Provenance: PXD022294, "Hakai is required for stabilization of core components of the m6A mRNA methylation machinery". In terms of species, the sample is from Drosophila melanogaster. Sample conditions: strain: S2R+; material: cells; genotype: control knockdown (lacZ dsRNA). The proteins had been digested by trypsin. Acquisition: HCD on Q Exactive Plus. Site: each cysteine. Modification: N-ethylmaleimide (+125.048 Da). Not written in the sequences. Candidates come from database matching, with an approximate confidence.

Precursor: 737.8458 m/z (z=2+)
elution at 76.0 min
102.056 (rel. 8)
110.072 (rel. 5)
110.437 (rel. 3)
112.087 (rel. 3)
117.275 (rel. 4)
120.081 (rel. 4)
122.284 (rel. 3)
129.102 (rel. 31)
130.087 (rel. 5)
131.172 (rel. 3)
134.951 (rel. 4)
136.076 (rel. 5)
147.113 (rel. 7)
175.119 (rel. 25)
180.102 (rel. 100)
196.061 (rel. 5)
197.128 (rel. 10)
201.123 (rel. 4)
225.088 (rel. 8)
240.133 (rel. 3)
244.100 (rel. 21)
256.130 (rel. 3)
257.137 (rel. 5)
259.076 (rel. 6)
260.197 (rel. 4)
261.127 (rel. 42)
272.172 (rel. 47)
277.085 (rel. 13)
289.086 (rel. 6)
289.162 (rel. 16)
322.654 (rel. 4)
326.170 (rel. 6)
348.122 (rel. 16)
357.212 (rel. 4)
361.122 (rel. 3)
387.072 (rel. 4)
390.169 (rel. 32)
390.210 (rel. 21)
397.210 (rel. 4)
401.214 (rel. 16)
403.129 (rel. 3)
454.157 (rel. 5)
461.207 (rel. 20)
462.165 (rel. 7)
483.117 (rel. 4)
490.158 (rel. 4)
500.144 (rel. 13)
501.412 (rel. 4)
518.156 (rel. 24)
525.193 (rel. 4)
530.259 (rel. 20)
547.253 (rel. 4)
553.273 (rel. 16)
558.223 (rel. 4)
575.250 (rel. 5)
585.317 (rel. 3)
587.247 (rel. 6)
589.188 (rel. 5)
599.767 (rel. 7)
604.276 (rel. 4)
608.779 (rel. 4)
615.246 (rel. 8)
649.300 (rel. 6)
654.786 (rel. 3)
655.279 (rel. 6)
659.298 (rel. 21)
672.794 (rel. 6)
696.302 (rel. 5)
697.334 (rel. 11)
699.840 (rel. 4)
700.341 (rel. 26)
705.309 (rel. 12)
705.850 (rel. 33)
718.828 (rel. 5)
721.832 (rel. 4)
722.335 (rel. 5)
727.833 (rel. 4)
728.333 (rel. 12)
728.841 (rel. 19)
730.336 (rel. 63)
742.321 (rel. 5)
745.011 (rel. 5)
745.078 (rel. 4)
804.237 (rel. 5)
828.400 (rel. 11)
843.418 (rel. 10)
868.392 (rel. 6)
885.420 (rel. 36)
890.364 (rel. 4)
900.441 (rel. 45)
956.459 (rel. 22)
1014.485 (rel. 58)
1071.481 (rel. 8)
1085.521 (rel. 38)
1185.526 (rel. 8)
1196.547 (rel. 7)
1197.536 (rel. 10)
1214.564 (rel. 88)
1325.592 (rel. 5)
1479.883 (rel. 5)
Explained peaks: 102.056 imm. E, 112.087 imm. R-NH3, 175.119 y1, 197.128 b2-CH4SO, 259.076 M[Oxidation]E-H2O internal, 261.127 b2, 272.172 y2, 277.085 M[Oxidation]E internal, 326.170 b3-CH4SO, 348.122 M[Oxidation]EA internal, 390.169 b3, 397.210 b4-CH4SO, 401.214 y3, 461.207 b4, 462.165 M[Oxidation]EAN internal, 530.259 y4, 547.253 a5, 558.223 b5-NH3, 575.250 b5, 615.246 b6-NH3, 659.298 y5, 672.794 y12-NH3++, 705.850 precursor-CH4SO++, 728.333 b7-NH3, 728.841 precursor-H2O++, 730.336 y6, 843.418 y7, 900.441 y8, 1014.485 y9, 1085.521 y10, 1196.547 y11-H2O, 1197.536 y11-NH3, 1214.564 y11
Hits:
  IM[Oxidation]EANGLAEEEPR: 99%
Monoisotopic mass: 1473.6770 Da
Precursor error: +0.1 ppm
Backbone bonds with an ion: 11 of 12
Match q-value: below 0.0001
Observed mass: 1473.677 Da
Order taken from the database: I1-M2